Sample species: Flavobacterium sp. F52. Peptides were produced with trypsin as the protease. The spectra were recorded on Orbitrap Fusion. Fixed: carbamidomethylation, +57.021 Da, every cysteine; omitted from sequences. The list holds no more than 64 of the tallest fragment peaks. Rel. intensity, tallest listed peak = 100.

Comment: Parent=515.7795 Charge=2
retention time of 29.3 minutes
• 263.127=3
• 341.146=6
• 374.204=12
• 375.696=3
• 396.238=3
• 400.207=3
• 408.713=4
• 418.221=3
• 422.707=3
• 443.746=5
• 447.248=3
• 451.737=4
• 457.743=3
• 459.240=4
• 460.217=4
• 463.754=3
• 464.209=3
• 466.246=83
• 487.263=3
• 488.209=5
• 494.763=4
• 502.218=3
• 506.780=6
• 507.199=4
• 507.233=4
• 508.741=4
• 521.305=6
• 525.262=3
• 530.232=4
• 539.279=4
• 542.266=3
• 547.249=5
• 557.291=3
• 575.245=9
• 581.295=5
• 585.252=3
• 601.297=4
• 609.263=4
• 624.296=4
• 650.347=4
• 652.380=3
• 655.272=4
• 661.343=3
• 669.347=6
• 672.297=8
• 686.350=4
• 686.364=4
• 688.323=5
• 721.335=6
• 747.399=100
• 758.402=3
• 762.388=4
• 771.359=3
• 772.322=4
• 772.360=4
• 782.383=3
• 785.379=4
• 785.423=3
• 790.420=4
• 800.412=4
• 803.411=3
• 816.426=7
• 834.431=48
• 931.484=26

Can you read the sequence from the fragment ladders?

The neutral mass is 1029.544 Da for the 2+ precursor at m/z 515.7795.

The y ions, taken from the C-terminus, build up from water plus a proton (19.018):
y? 521.305: +502.287 = residues not identified by this step
y? 650.347: +129.042 = E
y? 747.399: +97.052 = P
y? 834.431: +87.032 = S
y? 931.484: +97.053 = P
Subtract the last y ion from the whole peptide (MH+): 99.07 = V

b ions, from the N-terminus, starting at a proton (1.007):
b? 624.296: +623.289 = residues not identified by this step
b? 771.359: +147.063 = F
Delta mass, final b ion to full peptide (MH+ minus water): 241.18 = perhaps K + L/I (order unknown)

Joining the ladders at b 624.296 and y 521.305: 114.04 = N

Together the steps give VPSPENF[241.18], with each open stretch written as its mass.

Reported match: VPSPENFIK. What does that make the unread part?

IK weighs 241.179, for the gap of 241.18.
Total: 1029.549 Da calculated, 1029.544 Da from the precursor.

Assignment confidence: 0.99
Fragment matches: 341.15 int(PEN); 374.20 y(6)++; 408.71 y(7)-H2O++; 466.25 y(8)++; 488.21 int(PENF); 521.31 y(4); 601.30 int(PENFI); 624.30 b(6); 650.35 y(5); 672.30 int(PSPENF); 747.40 y(6); 771.36 b(7); 816.43 y(7)-H2O; 834.43 y(7); 931.48 y(8)